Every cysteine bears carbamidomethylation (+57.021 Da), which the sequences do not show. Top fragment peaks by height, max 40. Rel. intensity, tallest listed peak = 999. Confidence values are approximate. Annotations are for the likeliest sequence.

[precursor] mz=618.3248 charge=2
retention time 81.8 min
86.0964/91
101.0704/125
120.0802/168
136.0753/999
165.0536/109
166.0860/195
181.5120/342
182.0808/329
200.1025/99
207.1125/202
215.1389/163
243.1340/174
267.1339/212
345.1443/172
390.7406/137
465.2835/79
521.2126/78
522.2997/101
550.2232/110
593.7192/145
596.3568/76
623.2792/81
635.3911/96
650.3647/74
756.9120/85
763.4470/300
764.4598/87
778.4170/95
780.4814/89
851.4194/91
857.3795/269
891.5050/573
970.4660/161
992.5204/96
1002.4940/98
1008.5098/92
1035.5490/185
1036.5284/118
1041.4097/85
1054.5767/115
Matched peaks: {"y1+": 182.0808, "y2+": 345.1443, "b2+": 215.1389, "b4+": 465.2835, "b5+": 522.2997, "b6+": 635.3911, "b7+": 763.4470, "b8+": 891.5050, "b9+": 1054.5767, "imm L/I": 86.0964, "imm Q": 101.0704, "imm Y": 136.0753}
Interpretation: LTLHGLQQYY 99%
Precursor error: +0.3 ppm; Matched intensity: 46%; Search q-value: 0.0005; Precursor neutral mass: 1234.635 Da; Cleavage: one end was not made by the enzyme

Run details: The sample was sourced from Homo sapiens. The study asks which post-translational modifications leucyl-tRNA synthetase (LARS) acquires when cells are stimulated with amino acids, linked to its lysosomal, mTORC1-activating role. FLAG-tagged LARS expressed in HEK293T cells was affinity-purified after 24 h amino acid starvation or after 1 h amino acid restimulation, and the LARS gel band was analysed for phosphorylation. Conditions of this sample: strain: HEK293T; material: cells; genotype: overexpression of FLAG-tagged LARS; extract: anti-FLAG affinity purification, in-gel digest of LARS band. enzyme=trypsin. Spectra were acquired on Orbitrap Eclipse.